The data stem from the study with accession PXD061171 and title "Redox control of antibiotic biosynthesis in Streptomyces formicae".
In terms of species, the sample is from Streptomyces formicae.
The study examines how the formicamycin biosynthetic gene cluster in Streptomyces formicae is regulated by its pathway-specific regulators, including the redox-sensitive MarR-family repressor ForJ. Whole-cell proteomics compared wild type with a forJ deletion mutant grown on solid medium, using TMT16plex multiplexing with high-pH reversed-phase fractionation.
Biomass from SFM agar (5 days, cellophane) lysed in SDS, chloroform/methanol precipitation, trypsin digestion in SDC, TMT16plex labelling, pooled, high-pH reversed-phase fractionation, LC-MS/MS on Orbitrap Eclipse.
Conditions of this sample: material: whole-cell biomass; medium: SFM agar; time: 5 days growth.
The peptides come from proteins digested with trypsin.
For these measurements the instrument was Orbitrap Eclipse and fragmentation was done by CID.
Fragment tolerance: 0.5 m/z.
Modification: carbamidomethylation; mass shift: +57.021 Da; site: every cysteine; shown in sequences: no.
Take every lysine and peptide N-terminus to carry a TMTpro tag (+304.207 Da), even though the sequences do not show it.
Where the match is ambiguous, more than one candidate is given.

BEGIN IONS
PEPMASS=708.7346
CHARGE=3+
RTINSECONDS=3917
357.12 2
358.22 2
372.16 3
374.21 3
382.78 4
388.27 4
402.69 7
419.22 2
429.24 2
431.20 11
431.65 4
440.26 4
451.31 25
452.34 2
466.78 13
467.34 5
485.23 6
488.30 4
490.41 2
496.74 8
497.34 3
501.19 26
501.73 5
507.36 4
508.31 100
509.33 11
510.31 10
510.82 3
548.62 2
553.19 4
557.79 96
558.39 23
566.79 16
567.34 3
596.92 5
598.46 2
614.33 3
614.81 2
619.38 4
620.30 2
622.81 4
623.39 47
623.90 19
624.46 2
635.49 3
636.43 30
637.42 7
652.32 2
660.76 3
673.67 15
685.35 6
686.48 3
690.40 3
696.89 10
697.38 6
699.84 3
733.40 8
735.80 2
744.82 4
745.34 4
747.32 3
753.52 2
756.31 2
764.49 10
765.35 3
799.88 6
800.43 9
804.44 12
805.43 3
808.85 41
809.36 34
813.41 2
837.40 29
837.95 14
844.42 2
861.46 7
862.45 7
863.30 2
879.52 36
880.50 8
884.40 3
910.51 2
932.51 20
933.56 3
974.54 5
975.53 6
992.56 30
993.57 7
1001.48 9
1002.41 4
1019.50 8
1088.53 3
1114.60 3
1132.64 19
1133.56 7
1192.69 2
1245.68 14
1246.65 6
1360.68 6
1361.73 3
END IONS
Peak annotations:
  419.22 b1
  431.20 b7^2+ or y5-H2O^2+
  451.31 y1
  452.34 y1 M+1
  466.78 b8^2+
  501.19 b9-H2O^2+
  508.31 y2
  509.33 y2 M+1
  557.79 b10-H2O^2+
  566.79 b10^2+
  596.92 y8^2+
  619.38 y3-NH3
  623.39 b11^2+
  636.43 y3
  637.42 y3 M+1
  696.89 y11^2+
  733.40 b5
  764.49 y4
  765.35 y4 M+1
  804.44 b6
  805.43 b6 M+1
  808.85 b14^2+
  837.40 b15^2+
  862.45 y5-NH3
  863.30 y5-NH3 M+1
  879.52 y5
  880.50 y5 M+1
  932.51 b8
  933.56 b8 M+1
  974.54 y6-H2O
  975.53 y6-NH3
  992.56 y6
  993.57 y6 M+1
  1001.48 b9-H2O
  1002.41 b9-H2O M+1
  1019.50 b9
  1114.60 b10-H2O
  1132.64 b10
  1133.56 b10 M+1
  1192.69 y8
  1245.68 b11
  1360.68 b12
  1361.73 b12 M+1
Assignment: NGGSLAGASIIDQQGK
Conf.: high
Chemical formula: C78[13C]14H156N22[15N]4O30; Monoisotopic mass: 2123.1832 Da; Protein: Lipoprotein (KY5_5145, A0A291QFC6); Residues: 122-137